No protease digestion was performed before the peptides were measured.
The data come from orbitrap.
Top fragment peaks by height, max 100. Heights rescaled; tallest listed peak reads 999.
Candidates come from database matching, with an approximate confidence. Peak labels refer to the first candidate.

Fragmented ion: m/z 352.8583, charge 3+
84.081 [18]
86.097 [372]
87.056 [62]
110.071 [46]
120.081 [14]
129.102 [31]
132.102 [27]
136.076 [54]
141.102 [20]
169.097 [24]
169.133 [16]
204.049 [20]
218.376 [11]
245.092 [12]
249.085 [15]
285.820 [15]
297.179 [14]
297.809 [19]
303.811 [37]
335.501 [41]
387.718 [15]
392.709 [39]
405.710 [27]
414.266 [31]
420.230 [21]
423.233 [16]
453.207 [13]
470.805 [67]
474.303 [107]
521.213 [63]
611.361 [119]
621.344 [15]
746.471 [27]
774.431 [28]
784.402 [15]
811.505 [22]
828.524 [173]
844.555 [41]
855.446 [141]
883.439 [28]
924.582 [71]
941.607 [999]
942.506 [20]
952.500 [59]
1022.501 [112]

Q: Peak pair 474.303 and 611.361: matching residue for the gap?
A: The separation is 137.058, consistent with histidine (H) at residue mass 137.059.

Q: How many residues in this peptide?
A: 9 amino acid residues.

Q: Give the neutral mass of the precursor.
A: 1055.553 Da, obtained as 3 × (m/z − 1.00728).

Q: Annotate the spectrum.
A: 86.10 = immonium L/I, 87.06 = a1, 110.07 = immonium H, 132.10 = y1, 136.08 = immonium Y, 297.18 = y5-H2O^2, 387.72 = y6^2, 423.23 = y7^2, 474.30 = y4, 611.36 = y5, 774.43 = y6, 942.51 = y8

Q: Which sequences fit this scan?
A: NPAYHSRVL
Assignment confidence: firm

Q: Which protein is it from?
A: Intraflagellar transport protein 70B (IFT70B, Q8N4P2), residues 108 to 116; the same sequence is also encoded elsewhere (other genes: 1).

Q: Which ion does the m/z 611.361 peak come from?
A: The peak at m/z 611.361 is assigned to y5, which represents the last 5 residues (HSRVL), charge 1+.

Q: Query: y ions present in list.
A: y1, y4, y5, y6, y7 and y8.

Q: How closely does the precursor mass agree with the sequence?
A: The theoretical m/z is 352.8577, which gives an error of +1.7 ppm.